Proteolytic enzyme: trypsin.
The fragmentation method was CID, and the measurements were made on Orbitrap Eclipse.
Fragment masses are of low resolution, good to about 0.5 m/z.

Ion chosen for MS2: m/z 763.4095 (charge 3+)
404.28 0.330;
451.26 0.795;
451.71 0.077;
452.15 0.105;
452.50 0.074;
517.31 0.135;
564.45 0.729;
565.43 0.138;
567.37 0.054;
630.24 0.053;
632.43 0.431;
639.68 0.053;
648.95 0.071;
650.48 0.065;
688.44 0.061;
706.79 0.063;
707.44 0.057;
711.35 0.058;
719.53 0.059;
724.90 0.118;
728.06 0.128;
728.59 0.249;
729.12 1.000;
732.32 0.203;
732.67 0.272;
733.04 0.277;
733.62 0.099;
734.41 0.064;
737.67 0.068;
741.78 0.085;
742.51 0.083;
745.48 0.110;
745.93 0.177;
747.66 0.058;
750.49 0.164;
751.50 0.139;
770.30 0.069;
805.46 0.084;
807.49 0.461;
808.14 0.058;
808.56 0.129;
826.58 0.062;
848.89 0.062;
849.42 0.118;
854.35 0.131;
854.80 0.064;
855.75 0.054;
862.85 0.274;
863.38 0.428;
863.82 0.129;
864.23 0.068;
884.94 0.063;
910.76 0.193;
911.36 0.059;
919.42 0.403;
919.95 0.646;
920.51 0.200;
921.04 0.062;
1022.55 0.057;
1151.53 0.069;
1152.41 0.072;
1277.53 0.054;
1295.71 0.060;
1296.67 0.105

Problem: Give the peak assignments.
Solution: 451.26 y1+ +K(+304.21) | 564.45 y2+ +I | 750.49 y3+ +W | 404.28 b1+ +(+304.21)-V | 1022.55 b7+ | 1151.53 b8+ +E | 1295.71 b10+ +GS | 863.38 b13++ +WGW | 919.95 b14++ +I | 567.37 b8-H2O++ | 732.32 b11-H2O++ or y10-H2O++ | 741.78 y10++ or b11++ | 807.49 y4+ or b5+ | 565.43 y2+ isotope

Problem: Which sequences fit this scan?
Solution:
1) (+304.21)-VTTSNNTEGSWGWIK(+304.21) - confident, 99%

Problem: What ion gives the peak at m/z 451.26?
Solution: m/z 451.26 is y1+: the last residue (K), charge 1+.

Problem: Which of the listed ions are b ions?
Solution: b1, b7, b8, b10, b13 and b14.